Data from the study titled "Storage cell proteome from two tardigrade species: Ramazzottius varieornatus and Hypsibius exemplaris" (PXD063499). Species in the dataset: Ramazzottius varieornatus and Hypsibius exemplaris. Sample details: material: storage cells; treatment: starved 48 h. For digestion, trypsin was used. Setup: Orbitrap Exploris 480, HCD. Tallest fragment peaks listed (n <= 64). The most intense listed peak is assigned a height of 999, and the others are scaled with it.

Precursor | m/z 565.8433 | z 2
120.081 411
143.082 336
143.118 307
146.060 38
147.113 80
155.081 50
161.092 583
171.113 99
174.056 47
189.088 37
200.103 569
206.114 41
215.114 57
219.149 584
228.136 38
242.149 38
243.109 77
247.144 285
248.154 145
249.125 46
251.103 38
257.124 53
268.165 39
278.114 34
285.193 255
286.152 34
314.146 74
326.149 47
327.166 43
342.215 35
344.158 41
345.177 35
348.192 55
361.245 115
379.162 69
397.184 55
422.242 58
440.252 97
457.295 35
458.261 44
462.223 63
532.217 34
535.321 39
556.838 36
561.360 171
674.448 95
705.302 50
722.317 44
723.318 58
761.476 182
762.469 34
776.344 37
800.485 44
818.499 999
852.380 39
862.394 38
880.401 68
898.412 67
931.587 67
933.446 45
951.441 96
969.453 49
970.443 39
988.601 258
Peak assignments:
m/z 818.499: y8
m/z 200.103: b3
m/z 143.082: b2
m/z 988.601: y10
m/z 761.476: y7
m/z 561.360: y5
m/z 361.245: y3
m/z 674.448: y6
m/z 147.113: y1
m/z 931.587: y9
m/z 800.485: y8-H2O
m/z 242.149: int AGL
m/z 228.136: int GLG
m/z 556.838: prec-H2O 2+
m/z 345.177: int GSIS
Rank 1: AAGLGSISIITK
Match probability: 0.99
Mods: none
Chemical formula: C50H91N13O16
Theoretical neutral mass: 1129.6707 Da
Error: +1.2 ppm
From protein: Ig-like domain-containing protein (BV898_03587, A0A1W0X4M5)
Position in protein: 84-95
Species: Hypsibius exemplaris
Observed mass: 1129.672 Da